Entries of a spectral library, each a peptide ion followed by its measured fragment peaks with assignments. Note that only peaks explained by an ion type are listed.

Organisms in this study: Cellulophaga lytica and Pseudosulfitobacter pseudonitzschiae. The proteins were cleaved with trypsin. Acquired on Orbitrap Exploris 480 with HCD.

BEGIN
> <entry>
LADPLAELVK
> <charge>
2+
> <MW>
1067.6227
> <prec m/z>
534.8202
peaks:
129.102=1188 (y1-H2O)
130.087=457 (y1-NH3)
147.113=977 (y1)
157.134=4941 (a2)
183.149=1271 (internal PL-CO)
185.093=504 (internal DP-CO)
185.128=4250 (b2)
211.145=982 (internal PL)
213.088=547 (internal DP)
228.171=429 (y2-H2O)
246.180=348 (y2)
282.183=395 (internal PLA)
300.156=2827 (b3)
314.171=364 (internal LAE)
326.173=338 (internal DPL)
359.266=815 (y3)
385.245=4651 (y7 2+)
397.211=599 (b4)
411.223=1106 (internal PLAE)
442.760=758 (y8 2+)
488.310=1144 (y4)
524.308=1807 (internal PLAEL)
559.345=2571 (y5)
623.377=941 (internal PLAELV)
672.430=2094 (y6)
710.374=491 (b7)
769.482=10000 (y7)
884.510=6436 (y8)
955.546=3630 (y9)
END
ID confidence: 0.99

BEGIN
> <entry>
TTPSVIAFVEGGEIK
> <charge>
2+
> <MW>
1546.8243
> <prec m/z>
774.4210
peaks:
102.055=872 (E immonium)
120.081=907 (F immonium)
129.102=5195 (y1-H2O)
130.086=1434 (y1-NH3)
147.113=1097 (y1)
175.105=1597 (a2)
185.092=2493 (b2-H2O)
203.103=1470 (b2)
244.093=888 (internal EGG)
260.198=840 (y2)
266.150=3306 (internal PSV-H2O)
284.160=3872 (internal PSV)
397.245=1848 (internal PSVI)
503.289=1718 (y5)
632.327=2095 (y6)
673.371=4016 (y13 2+)
731.396=2434 (y7)
878.462=5894 (y8)
949.499=10000 (y9)
1062.588=8003 (y10)
1161.646=2426 (y11)
1248.674=3591 (y12)
1345.739=3699 (y13)
END
ID confidence: 0.99

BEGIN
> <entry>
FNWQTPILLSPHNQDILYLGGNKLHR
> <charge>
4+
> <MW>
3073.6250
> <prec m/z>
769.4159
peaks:
120.081=9059 (F immonium)
136.076=4577 (Y immonium)
159.092=6869 (W immonium)
175.121=1967 (y1)
183.149=2554 (internal PI-CO)
211.145=2156 (internal PI)
228.136=1669 (internal LGG)
245.092=2169 (b2-NH3)
262.118=7420 (b2)
315.146=3188 (internal WQ)
324.228=2183 (internal PIL)
416.197=1697 (internal WQT)
425.277=1685 (internal TPIL)
448.198=3039 (b3)
529.304=1809 (y9 2+)
625.670=2287 (y16 3+)
724.422=1882 (y6)
781.446=7132 (y7)
800.120=7490 (y21 3+)
833.803=5867 (y22 3+)
889.476=2969 (y15 2+)
894.528=4216 (y8)
938.003=10000 (y16 2+)
981.518=9161 (y17 2+)
1038.065=5003 (y18 2+)
1057.600=3323 (y9)
1094.610=5343 (y19 2+)
1170.679=1669 (y10)
1199.682=5375 (y21 2+)
1250.219=1761 (y22 2+)
END
ID confidence: 0.99

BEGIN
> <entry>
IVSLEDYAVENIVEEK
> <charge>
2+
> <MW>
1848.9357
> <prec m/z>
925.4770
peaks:
129.102=1202 (y1-H2O)
136.076=1627 (Y immonium)
147.113=1179 (y1)
173.129=3728 (internal SL-CO)
185.165=9263 (a2)
187.109=791 (internal VS)
201.124=3379 (internal SL)
213.160=7148 (b2)
258.144=806 (y2-H2O)
282.182=4797 (b3-H2O)
300.192=5239 (b3)
330.167=1880 (internal SLE)
358.160=1047 (internal LED)
385.282=1049 (a4)
387.188=2351 (y3-H2O)
395.265=1741 (b4-H2O)
405.199=3091 (y3)
413.279=795 (b4)
429.236=1281 (internal VSLE)
445.193=2781 (internal SLED)
456.247=916 (internal VENI)
504.268=3650 (y4)
542.314=938 (b5)
617.354=1245 (y5)
657.352=1407 (b6)
731.396=3901 (y6)
842.417=1149 (y7-H2O)
860.439=7661 (y7)
891.449=1064 (b8)
916.467=921 (precursor-H2O 2+)
959.506=8257 (y8)
1030.541=10000 (y9)
1193.607=5908 (y10)
1308.631=8003 (y11)
1419.659=1104 (y12-H2O)
1437.677=7510 (y12)
1550.750=1320 (y13)
1637.797=5327 (y14)
END
ID confidence: 0.99